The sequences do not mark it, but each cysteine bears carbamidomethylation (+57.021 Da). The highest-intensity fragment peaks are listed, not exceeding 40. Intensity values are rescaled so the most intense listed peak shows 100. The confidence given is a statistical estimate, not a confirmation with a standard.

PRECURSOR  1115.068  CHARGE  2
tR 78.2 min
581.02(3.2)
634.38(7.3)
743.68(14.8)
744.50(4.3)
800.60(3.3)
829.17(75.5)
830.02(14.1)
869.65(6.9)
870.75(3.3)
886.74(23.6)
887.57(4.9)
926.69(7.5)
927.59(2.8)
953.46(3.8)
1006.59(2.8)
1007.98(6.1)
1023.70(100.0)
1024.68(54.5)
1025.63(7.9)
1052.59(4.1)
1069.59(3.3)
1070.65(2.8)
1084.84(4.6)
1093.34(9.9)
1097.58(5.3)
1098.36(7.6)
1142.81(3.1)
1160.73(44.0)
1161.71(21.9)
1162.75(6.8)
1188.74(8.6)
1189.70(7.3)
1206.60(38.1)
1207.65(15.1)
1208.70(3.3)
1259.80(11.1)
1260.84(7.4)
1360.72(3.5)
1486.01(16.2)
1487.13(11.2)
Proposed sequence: TNLEN[Deamidated]GNPEVHPGPTLLNVGR
Conf.: 95%
Next best: -
Modified residues: deamidation on N5
Molecular formula: C95H153N29O33
Calculated monoisotopic mass: 2228.1186 Da
From protein: 6-phosphogluconate dehydrogenase, decarboxylating (NWMN_2201, A0A0H3KID5)
Neutral mass: 2228.121 Da
Ions assigned:
581.02(3.2) y11^2
634.38(7.3) unassigned
743.68(14.8) y14^2
744.50(4.3) unassigned
800.60(3.3) y15^2
829.17(75.5) y16^2
830.02(14.1) unassigned
869.65(6.9) y8
870.75(3.3) y8 M+1
886.74(23.6) y17^2
887.57(4.9) unassigned
926.69(7.5) y9
927.59(2.8) y9 M+1
953.46(3.8) b9-17
1006.59(2.8) y10-17
1007.98(6.1) unassigned
1023.70(100.0) y10
1024.68(54.5) y10 M+1
1025.63(7.9) unassigned
1052.59(4.1) b10-17
1069.59(3.3) b10
1070.65(2.8) b10 M+1
1084.84(4.6) unassigned
1093.34(9.9) unassigned
1097.58(5.3) unassigned
1098.36(7.6) unassigned
1142.81(3.1) y11-18
1160.73(44.0) y11
1161.71(21.9) y11 M+1
1162.75(6.8) unassigned
1188.74(8.6) b11-18
1189.70(7.3) unassigned
1206.60(38.1) b11
1207.65(15.1) b11 M+1
1208.70(3.3) unassigned
1259.80(11.1) y12
1260.84(7.4) y12 M+1
1360.72(3.5) b13
1486.01(16.2) y14
1487.13(11.2) y14 M+1

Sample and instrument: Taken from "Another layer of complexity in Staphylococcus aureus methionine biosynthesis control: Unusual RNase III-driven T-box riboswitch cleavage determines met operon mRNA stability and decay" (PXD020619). The sample was prepared from Staphylococcus aureus subsp. aureus str. Newman. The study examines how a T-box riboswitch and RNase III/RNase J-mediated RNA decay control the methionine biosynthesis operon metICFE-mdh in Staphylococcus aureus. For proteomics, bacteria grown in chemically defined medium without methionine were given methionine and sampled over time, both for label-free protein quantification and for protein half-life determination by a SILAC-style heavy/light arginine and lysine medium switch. The sample was digested using trypsin. Ion dissociation was performed by CID. Low-resolution MS/MS; allow 0.5 m/z on fragment masses.